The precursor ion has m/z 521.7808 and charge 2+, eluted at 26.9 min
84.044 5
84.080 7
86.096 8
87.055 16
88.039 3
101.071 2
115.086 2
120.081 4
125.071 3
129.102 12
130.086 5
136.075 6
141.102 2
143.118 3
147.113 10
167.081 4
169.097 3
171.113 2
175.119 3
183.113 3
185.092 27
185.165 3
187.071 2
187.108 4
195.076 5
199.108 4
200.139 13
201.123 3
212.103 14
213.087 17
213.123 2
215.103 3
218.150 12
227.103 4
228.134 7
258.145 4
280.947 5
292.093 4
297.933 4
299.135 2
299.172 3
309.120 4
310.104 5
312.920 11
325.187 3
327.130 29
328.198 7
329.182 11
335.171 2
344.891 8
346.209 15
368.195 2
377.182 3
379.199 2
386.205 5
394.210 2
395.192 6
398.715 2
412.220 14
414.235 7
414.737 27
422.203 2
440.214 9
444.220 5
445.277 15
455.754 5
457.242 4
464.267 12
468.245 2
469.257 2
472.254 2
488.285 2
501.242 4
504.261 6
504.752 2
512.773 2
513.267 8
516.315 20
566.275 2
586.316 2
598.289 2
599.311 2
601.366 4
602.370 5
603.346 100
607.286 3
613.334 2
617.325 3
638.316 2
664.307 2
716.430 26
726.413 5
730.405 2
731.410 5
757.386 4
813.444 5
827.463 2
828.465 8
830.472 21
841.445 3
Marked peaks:
mz,ion
147.113,y1
218.150,y2
346.209,y3
445.277,y4
516.315,y5
603.346,y6
716.430,y7
830.472,y8
464.267,y9++
213.087,b2
327.130,b3
440.214,b4
598.289,b6
129.102,y1-H2O
130.086,y1-NH3
200.139,y2-H2O
201.123,y2-NH3
328.198,y3-H2O
329.182,y3-NH3
586.316,y6-NH3
813.444,y8-NH3
455.754,y9-NH3++
195.076,b2-H2O
309.120,b3-H2O
310.104,b3-NH3
422.203,b4-H2O
88.039,a1
185.092,a2
299.135,a3
412.220,a4
512.773,precursor-H2O++
513.267,precursor-NH3++
143.118,internal AV-CO
171.113,internal AV
212.103,internal PN
228.134,internal NI
258.145,internal SAV
299.172,internal AVQ
325.187,internal PNI
386.205,internal NISA
84.044,imm. Q-NH3
84.080,imm. K-NH3
86.096,imm. L/I
87.055,imm. N
101.071,imm. Q
Best match: DPNISAVQAK
Posterior probability: 99%
PTMs: none | Elemental formula: C44H75N13O16 | Monoisotopic mass: 1041.5455 Da | Explained intensity: 70% | Protein match: Uncharacterized protein (KIW84_073092, A0A9D4ZWU9) | Position in protein: 107-116 | Residues whose order the peaks leave open: none

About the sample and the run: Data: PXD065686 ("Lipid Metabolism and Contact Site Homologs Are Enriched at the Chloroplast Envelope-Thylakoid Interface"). The sample comes from Lathyrus oleraceus. Conditions of this sample: material: chloroplast membrane fraction; extract: sucrose gradient membrane fraction, in-gel tryptic digest. Proteins were proteolysed with trypsin. The mass spectrometer was Orbitrap Eclipse.